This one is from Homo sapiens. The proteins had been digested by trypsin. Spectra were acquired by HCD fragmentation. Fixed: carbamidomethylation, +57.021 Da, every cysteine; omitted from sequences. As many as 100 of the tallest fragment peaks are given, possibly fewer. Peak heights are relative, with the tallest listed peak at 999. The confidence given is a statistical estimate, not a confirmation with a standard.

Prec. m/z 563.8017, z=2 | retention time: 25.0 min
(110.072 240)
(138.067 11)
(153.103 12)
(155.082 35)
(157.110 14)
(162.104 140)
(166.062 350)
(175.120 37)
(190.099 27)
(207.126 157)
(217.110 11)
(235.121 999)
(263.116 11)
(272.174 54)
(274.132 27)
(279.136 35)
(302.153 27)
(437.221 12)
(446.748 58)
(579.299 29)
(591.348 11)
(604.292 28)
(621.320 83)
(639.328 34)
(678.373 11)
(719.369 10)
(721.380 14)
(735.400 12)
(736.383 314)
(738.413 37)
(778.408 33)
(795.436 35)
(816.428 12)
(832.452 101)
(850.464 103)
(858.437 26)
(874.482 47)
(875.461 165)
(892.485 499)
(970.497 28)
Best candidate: PHPGFYRPR
Est. probability: 99%
Monoisotopic mass: 1125.5832 Da; Backbone bonds with an ion: 5 of 8; Source protein: Voltage-dependent calcium channel gamma-5 subunit (CACNG5, Q9UF02); Position in protein: 212-220; Protein's organism: Homo sapiens
Annotated peaks: immonium H (110.072) | internal-PG (155.082) | y1-H2O (157.110) | y1 (175.120) | a2 (207.126) | b2-H2O (217.110) | b2 (235.121) | y2 (272.174) | internal-PGF (302.153) | y7^2 (446.748) | internal-PGFYR (621.320) | y5-NH3 (721.380) | y5 (738.413) | y6-NH3 (778.408) | y6 (795.436) | y7-NH3 (875.461) | y7 (892.485)